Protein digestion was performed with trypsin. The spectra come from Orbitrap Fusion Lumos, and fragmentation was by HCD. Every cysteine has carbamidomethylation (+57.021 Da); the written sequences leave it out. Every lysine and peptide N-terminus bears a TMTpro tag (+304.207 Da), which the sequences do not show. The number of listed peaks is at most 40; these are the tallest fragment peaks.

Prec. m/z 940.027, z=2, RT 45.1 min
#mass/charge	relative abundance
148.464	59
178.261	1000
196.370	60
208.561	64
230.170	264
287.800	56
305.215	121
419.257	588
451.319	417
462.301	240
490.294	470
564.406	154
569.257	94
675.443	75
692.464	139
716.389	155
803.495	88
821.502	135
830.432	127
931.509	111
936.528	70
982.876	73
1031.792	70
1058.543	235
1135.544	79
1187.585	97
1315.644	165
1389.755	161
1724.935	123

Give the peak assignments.
305.215 (whole tag), 419.257 (b1), 451.319 (y1), 462.301 (a2), 490.294 (b2), 564.406 (y2), 569.257 (int PENLD), 692.464 (y3), 716.389 (b4), 803.495 (y4-H2O), 821.502 (y4), 830.432 (b5), 931.509 (precursor-NH3²⁺), 936.528 (y5), 1058.543 (b7), 1187.585 (b8), 1315.644 (b9), 1389.755 (y9)

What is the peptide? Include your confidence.
NAPENLDEQIK, probability 99%